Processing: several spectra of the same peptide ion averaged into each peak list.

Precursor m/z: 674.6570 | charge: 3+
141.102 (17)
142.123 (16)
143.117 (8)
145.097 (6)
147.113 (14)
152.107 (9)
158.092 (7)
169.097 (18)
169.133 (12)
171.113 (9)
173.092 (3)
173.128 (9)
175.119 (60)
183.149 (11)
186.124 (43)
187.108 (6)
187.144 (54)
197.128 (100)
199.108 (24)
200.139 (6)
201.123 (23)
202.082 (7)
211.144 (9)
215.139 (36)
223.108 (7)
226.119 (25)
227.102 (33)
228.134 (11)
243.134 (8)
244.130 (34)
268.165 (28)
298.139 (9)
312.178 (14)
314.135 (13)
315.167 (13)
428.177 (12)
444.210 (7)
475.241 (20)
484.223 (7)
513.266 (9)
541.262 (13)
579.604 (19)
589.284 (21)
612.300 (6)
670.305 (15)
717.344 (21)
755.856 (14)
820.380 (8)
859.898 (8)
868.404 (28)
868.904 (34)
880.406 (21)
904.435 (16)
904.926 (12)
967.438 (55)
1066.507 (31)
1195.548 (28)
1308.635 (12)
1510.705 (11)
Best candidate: LTAPESN(+0.98)LEVSYQNYHR (firm, 99%)
Calculated mass: 2020.9490 Da; Explained intensity: 66%; From protein: Protein YdgA (ydgA, P77804); Residues: 46-62; Taxon: Escherichia coli; Order taken from the database: L1-T2, S6-N7
What each peak is: 175.119: y1; 312.178: y2; 475.241: y3; 589.284: y4; 717.344: y5; 880.406: y6; 967.438: y7; 484.223: y7^2; 1066.507: y8; 1195.548: y9; 1308.635: y10; 1510.705: y12; 755.856: y12^2; 820.380: y13^2; 868.904: y14^2; 579.604: y14^3; 215.139: b2; 158.092: y1-NH3; 859.898: y14-H2O^2; 197.128: b2-H2O; 268.165: b3-H2O; 187.144: a2; 141.102: internal-AP-CO; 145.097: internal-TA-CO; 169.097: internal-AP; 173.092: internal-TA; 187.108: internal-VS; 199.108: internal-PE-CO; 227.102: internal-PE; 243.134: internal-LE; 298.139: internal-APE; 314.135: internal-PES

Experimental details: The analysed material came from Escherichia coli. Fragment ions were generated by HCD.